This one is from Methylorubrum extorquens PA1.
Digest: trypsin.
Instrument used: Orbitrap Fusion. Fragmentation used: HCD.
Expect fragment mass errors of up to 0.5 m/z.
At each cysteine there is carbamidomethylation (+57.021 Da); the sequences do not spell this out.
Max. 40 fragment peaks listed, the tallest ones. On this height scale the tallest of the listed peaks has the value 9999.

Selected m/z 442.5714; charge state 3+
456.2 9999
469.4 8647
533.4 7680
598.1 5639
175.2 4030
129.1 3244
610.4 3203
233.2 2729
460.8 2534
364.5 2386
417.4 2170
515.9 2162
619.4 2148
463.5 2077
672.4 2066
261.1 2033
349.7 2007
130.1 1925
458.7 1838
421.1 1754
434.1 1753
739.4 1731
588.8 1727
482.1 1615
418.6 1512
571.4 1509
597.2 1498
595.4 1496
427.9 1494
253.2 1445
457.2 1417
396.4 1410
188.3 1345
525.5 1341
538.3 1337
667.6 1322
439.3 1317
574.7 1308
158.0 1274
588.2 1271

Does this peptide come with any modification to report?
No reportable modification.

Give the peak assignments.
y1-NH3 158.0 | y1 175.2 | a2 233.2 | b2 261.1 | y6++ 364.5 | y7++ 421.1 | y4-NH3 439.3 | y4 456.2 | y4 13C 457.2 | y8++ 469.4 | y9++ 533.4 | y5 571.4 | y10++ 598.1

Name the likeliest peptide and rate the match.
MEQPLRDPLAR, 99%

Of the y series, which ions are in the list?
y1, y4, y5, y6, y7, y8, y9 and y10.

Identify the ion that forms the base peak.
Peak at m/z 456.2, assigned y4: the last 4 residues (PLAR), charge 1+.

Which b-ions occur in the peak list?
b2.

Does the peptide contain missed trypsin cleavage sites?
missed=1; after R6.